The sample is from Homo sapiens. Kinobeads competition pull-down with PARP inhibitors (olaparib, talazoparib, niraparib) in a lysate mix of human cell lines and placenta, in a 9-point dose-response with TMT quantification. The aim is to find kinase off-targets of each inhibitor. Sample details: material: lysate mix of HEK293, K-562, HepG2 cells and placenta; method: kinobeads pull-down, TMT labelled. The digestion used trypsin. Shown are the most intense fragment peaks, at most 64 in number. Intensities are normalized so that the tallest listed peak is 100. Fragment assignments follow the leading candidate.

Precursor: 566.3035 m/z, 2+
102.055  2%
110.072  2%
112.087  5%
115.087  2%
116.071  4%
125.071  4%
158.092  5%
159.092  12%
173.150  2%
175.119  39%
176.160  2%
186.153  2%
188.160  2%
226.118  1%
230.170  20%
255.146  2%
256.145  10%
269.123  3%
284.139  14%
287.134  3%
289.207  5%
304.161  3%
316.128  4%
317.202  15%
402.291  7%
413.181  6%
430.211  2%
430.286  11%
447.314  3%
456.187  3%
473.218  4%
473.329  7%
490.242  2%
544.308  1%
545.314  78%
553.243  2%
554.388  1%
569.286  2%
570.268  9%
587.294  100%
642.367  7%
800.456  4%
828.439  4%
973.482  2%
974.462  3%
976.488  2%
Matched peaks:
175.119  y1 +R
304.161  y2 +E
490.242  y3 +W
587.294  y4 +P
317.202  b1 +[TMT6plex]-S
430.286  b2 +I
545.314  b3 +D
642.367  b4 +P
828.439  b5 +W
158.092  y1-NH3
287.134  y2-NH3
473.218  y3-NH3
569.286  y4-H2O
570.268  y4-NH3
289.207  a1
402.291  a2
800.456  a5
256.145  int(PW-CO)
284.139  int(PW)
316.128  int(WE)
413.181  int(PWE)
102.055  immonium E
112.087  immonium R-NH3
159.092  immonium W
230.170  tag ion
ID: [TMT6plex]-SIDPWER
Est. probability: 99%
Calculated monoisotopic mass: 1130.5923 Da; Precursor error: +0.1 ppm; Bond coverage: 6 of 6; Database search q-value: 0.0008; Precursor neutral mass: 1130.592 Da